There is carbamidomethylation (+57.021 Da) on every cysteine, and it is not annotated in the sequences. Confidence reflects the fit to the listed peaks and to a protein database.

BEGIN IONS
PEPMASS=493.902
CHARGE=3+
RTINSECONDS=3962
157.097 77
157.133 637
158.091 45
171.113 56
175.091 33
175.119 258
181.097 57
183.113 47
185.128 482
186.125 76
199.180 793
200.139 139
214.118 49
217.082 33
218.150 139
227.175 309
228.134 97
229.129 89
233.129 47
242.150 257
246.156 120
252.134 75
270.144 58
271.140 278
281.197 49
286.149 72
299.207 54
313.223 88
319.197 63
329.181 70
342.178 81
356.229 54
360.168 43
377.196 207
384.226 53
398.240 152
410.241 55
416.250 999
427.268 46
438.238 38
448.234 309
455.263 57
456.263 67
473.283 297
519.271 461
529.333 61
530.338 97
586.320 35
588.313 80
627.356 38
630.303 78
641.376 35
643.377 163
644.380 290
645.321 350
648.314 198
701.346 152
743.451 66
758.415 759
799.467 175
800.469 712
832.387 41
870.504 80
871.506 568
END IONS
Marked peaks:
  158.091 y1-NH3
  175.119 y1
  186.125 b2
  229.129 y2-NH3
  246.156 y2
  281.197 b3-H2O
  299.207 b3
  360.168 y3-NH3
  377.196 y3
  448.234 y4
  519.271 y5
  586.320 b6
  630.303 y6-H2O
  648.314 y6
  701.346 b7
  832.387 b8
Candidate: GKISEADMEAAMAR
Conf.: very high, 99%
Chemical formula: C59H102N18O22S2
Calculated monoisotopic mass: 1478.6857 Da
Share of listed intensity explained: 19%
Backbone bonds with an ion: 10 of 13
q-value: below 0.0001
Organism: Ruegeria pomeroyi

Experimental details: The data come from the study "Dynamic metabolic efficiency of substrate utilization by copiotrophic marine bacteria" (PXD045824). The study's record names Alteromonas macleodii and Ruegeria pomeroyi DSS-3. Sample conditions: strain: DSS-3; material: cells; medium: glucose + acetate. Protein cleavage by trypsin. Acquisition instrument: Orbitrap Fusion.